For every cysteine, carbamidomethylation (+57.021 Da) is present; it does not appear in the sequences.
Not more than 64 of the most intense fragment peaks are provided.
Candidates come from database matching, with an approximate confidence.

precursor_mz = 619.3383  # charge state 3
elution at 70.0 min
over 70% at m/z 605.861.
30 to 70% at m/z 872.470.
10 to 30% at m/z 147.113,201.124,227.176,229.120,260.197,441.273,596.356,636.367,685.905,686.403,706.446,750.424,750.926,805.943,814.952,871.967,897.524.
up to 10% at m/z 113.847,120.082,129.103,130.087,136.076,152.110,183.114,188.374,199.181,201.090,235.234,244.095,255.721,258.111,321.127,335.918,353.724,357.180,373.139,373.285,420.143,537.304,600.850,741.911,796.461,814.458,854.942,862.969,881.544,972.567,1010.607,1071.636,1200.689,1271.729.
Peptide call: LDQEVAEVDKNIELLK [very strong]
Modified residues: none
Monoisotopic mass: 1854.9939 Da
Matched intensity: 47%
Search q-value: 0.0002
Source protein: Tumor susceptibility gene 101 protein (TSG101, Q99816)
Neutral mass: 1854.993 Da
Peak assignments:
147.11 → y1 +K
260.20 → y2 +L
373.29 → y3 +L
972.57 → y8
1071.64 → y9 +V
1200.69 → y10 +E
600.85 → y10²⁺
1271.73 → y11 +A
636.37 → y11²⁺
685.91 → y12²⁺ +V
750.42 → y13²⁺ +E
814.46 → y14²⁺ +Q
871.97 → y15²⁺ +D
229.12 → b2 +LD
357.18 → b3 +Q
129.10 → y1-H2O
130.09 → y1-NH3
741.91 → y13-NH3²⁺
805.94 → y14-NH3²⁺
862.97 → y15-H2O²⁺
201.12 → a2
373.14 → internal DQE
686.40 → y12²⁺ M+1
750.93 → y13²⁺ M+1
872.47 → y15²⁺ M+1

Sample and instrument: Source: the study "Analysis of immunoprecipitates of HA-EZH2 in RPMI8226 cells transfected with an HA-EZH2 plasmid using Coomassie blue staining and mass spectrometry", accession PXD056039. The material is from Homo sapiens. Recorded for this sample: strain: RPMI8226; material: myeloma cell line immunoprecipitate; genotype: transfected with HA-EZH2 plasmid; treatment: anti-HA immunoprecipitation (bait HA-EZH2); extract: anti-HA immunoprecipitate, SDS-PAGE gel band, trypsin digest. Digestion: trypsin. Data were collected with HCD fragmentation on LTQ Orbitrap.